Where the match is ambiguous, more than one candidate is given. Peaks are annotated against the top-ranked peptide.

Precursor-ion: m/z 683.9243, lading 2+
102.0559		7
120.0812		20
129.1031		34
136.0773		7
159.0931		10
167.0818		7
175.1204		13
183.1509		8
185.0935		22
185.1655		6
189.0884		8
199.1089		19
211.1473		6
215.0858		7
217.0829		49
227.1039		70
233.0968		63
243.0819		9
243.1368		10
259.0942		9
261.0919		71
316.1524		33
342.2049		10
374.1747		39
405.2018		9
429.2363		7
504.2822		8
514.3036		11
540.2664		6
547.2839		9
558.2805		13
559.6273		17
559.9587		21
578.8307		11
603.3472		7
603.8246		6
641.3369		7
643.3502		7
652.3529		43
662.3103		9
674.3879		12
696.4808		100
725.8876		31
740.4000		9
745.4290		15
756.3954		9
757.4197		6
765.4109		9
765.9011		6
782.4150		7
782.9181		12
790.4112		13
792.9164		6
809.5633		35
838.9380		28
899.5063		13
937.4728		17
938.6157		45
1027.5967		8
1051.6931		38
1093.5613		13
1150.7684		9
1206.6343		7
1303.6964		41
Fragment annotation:
175.1204 → y1
696.4808 → y6
809.5633 → y7
938.6157 → y8
1051.6931 → y9
1150.7684 → y10
217.0829 → b2
316.1524 → b3
429.2363 → b4
558.2805 → b5
540.2664 → b5-H2O
189.0884 → a2
342.2049 → int(EVL)
102.0559 → imm E
Sequences that fit: {"SEVLEIPIIVVR": "almost certain"}
Modified residues: none | Chemical formula: C63H111N15O18 | Monoisotopic mass: 1365.8232 Da | Explained intensity: 31% | Bond coverage: 6 of 11 | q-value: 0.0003 | Protein: DRTGG domain-containing protein (C3Y92_14175, A0A4P6HNG3) | Location: 295-306 | Neutral mass: 1365.834 Da
Apparently also in the isolation window: EMIPEFPLGVFKDAAKEE (3+, m/z 684.02): b2 261.0919, b3 374.1747, y3 405.2018, y8 937.4728, y10 1093.5613, y12 1303.6964

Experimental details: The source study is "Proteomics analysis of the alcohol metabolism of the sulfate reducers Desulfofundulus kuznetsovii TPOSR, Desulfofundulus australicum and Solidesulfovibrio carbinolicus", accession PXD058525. Experimental condition: material: cells; genotype: wild type; treatment: electron donor: methanol; dose: 20 mM; medium: sulfate basal medium with cobalt and vitamin B12; time: mid-exponential phase. Peptides were generated by digestion with trypsin. Which instrument and fragmentation? Orbitrap Exploris 480 and HCD.